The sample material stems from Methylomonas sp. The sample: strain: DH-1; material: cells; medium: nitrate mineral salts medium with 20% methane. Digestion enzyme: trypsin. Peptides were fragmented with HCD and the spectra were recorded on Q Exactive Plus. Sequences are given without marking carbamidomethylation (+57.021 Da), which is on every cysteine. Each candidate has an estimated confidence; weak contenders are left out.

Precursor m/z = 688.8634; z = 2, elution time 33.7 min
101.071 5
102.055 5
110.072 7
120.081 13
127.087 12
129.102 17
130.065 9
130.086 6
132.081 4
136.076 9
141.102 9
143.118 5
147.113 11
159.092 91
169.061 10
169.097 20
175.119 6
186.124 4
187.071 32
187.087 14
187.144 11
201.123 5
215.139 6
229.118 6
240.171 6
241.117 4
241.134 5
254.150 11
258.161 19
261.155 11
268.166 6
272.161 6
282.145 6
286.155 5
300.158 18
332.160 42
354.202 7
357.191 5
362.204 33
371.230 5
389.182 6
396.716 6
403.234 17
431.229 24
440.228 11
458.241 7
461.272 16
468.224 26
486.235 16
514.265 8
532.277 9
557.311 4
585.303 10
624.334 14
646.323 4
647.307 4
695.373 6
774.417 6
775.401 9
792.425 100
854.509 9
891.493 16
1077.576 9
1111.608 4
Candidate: EGIWVPAYVTNK (toss-up, 50%) or EGLWVPAYVTNK (toss-up, 50%)
These differ only by I and L, which have the same mass.
Explained peaks for the first candidate: 102.055 a1, 129.102 y1-H2O, 130.086 y1-NH3, 136.076 imm. Y, 141.102 internal-PA-CO, 147.113 y1, 159.092 imm. W, 169.061 b2-H2O, 169.097 internal-PA, 187.071 b2, 201.123 internal-VT, 258.161 internal-WV-CO, 261.155 y2, 268.166 internal-VPA, 272.161 a3, 282.145 b3-H2O, 286.155 internal-WV, 300.158 b3, 332.160 internal-PAY, 357.191 internal-GIW, 362.204 y3, 396.716 y7++, 431.229 internal-VPAY, 458.241 a4, 461.272 y4, 468.224 b4-H2O, 486.235 b4, 532.277 internal-PAYVT, 557.311 a5, 585.303 b5, 624.334 y5, 646.323 internal-PAYVTN, 695.373 y6, 774.417 y7-H2O, 775.401 y7-NH3, 792.425 y7, 891.493 y8, 1077.576 y9